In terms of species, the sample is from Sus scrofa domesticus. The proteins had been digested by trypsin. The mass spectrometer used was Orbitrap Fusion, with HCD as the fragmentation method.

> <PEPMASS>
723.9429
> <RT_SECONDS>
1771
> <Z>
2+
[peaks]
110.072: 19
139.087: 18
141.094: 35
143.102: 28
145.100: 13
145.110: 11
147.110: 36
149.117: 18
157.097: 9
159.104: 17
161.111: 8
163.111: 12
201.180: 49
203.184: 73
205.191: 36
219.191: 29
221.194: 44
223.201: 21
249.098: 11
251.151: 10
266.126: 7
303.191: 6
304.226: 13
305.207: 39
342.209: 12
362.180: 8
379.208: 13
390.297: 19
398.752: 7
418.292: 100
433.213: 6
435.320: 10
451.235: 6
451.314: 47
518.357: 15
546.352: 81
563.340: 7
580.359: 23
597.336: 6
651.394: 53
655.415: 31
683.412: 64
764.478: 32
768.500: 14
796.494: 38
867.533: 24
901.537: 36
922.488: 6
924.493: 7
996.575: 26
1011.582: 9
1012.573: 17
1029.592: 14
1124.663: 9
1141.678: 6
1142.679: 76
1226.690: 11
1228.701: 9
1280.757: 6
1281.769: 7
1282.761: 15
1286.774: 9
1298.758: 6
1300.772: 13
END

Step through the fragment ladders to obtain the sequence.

Taking the precursor at m/z 723.9429 with its charge of 2+, we get a neutral mass of 1445.871 Da.

Take water plus a proton (19.018) as the start and read the y series from the C-terminus:
y1 451.314: +432.296 = K(+304.21)
y2 580.359: +129.045 = E
y3 651.394: +71.035 = A
y4 764.478: +113.084 = L/I
y5 901.537: +137.059 = H
y6 1029.592: +128.055 = Q
From: last y ion; to: whole peptide (MH+); difference: 417.29 = L/I with the terminal +304.21

From the N-terminus, the b series, with one proton (1.007) as its origin:
b1 418.292: +417.285 = L/I with the terminal +304.21
b2 546.352: +128.060 = Q
b3 683.412: +137.060 = H
b4 796.494: +113.082 = L/I
b5 867.533: +71.039 = A
b6 996.575: +129.042 = E
What is left from the last b ion to MH+ less water: 432.29 = K(+304.21)

Answer: the peptide is (+304.21)-LQHLAEK(+304.21), with calculated mass 1445.882 Da. The mass differences alone cannot distinguish L from I.

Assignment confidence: secure, 98%
Annotated peaks: {"b1": 418.292, "b2": 546.352, "b3": 683.412, "y3": 651.394, "y1": 451.314, "b4": 796.494, "y5": 901.537, "y4": 764.478, "a3": 655.415, "b6": 996.575, "b5": 867.533, "y2": 580.359, "Imm-H": 110.072, "a1": 390.297, "y6-NH3": 1012.573, "a2": 518.357, "y6": 1029.592, "a4": 768.500, "internal QHL": 379.208, "internal HL": 251.151, "y6-H2O": 1011.582, "b4^2+": 398.752}